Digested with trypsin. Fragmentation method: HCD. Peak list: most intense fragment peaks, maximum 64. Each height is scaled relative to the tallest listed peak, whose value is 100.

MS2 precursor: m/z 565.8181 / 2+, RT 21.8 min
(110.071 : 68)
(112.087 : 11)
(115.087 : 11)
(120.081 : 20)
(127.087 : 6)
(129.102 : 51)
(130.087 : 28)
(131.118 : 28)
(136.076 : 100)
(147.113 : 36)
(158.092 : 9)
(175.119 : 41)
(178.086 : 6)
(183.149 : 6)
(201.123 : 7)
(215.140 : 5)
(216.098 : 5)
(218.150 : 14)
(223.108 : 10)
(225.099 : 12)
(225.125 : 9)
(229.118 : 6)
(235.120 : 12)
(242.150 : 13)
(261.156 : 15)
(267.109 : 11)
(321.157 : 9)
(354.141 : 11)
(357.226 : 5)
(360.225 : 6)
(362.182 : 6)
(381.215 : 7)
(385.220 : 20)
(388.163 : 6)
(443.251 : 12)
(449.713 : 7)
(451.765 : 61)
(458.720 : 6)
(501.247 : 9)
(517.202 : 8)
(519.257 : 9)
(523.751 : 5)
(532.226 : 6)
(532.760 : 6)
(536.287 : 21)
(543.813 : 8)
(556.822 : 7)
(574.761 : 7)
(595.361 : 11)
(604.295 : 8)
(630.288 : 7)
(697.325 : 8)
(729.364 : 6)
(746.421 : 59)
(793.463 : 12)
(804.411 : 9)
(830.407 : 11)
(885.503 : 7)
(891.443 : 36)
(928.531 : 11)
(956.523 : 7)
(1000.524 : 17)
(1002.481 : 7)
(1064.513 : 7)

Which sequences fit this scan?
IDRPLPTYR
Estimated confidence: very high, 98%
Not ruled out: none

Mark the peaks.
112.09: Imm-R-NH3, 136.08: Imm-Y, 158.09: y1-NH3, 175.12: y1, 201.12: a2, 229.12: b2, 321.16: y2-NH3, 357.23: a3, 385.22: b3, 443.25: y7-NH3²⁺, 451.77: y7²⁺, 519.26: y4-NH3, 536.29: y4, 595.36: b5, 746.42: y6, 793.46: b7, 885.50: y7-NH3, 928.53: a8, 956.52: b8, 1000.52: y8-NH3
Another precursor seems to contribute: LQSSIDEVNK (2+), giving 147.11: y1, 242.15: b2, 261.16: y2, 360.23: y3, 604.30: y5, 804.41: y7, 891.44: y8